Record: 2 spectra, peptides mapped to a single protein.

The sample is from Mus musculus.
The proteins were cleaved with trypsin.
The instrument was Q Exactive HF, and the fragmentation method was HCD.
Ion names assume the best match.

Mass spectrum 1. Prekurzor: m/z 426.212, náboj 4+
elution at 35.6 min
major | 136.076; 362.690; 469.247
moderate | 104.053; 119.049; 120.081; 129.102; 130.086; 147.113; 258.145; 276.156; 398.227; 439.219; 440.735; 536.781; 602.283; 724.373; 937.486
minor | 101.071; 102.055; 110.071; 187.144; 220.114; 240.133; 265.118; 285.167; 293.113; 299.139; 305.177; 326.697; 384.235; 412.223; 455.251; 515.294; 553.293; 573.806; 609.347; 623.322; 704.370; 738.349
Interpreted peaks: 136.08 = immonium Y, 469.25 = b9(2+), 362.69 = b6(2+), 147.11 = y1, 439.22 = y3, 129.10 = y1-H2O, 258.15 = y2-H2O, 130.09 = y1-NH3, 440.74 = b8(2+), 937.49 = b9, 276.16 = y2, 724.37 = b6, 602.28 = y4, 412.22 = b7(2+), 265.12 = int YE-CO, 110.07 = immonium H, 187.14 = a2, 609.35 = b5, 293.11 = int YE, 220.11 = y3(2+), 102.06 = immonium E, 305.18 = b5(2+)
Match: TIRTHDVGGYYYEK (confident, 99%)

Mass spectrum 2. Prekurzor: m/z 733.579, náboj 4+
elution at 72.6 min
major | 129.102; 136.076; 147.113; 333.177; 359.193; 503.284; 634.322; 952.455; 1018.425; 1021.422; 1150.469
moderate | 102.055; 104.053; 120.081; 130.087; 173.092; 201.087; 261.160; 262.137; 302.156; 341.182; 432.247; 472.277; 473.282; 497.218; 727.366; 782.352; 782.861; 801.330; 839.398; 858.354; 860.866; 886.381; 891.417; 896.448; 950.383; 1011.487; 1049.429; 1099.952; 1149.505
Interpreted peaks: 359.19 = int KTE, 136.08 = immonium Y, 634.32 = y6, 1018.43 = b18(2+), 1150.47 = b10, 503.28 = y5, 147.11 = y1, 1021.42 = b9, 129.10 = y1-H2O, 333.18 = y3, 102.06 = immonium E, 432.25 = y4, 891.42 = y16(2+), 858.35 = b8, 173.09 = a2, 201.09 = b2, 104.05 = immonium M, 1099.95 = b19(2+), 262.14 = y2, 341.18 = int PDK, 860.87 = b15(2+), 1011.49 = y9, 130.09 = y1-NH3, 896.45 = y8, 1149.51 = b20(2+), 801.33 = b7
Match: AEDAREEGYEPDKTEAEDYVMAVADK (confident, 99%)

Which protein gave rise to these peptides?
Microtubule-associated protein 1B (Map1b, P14873).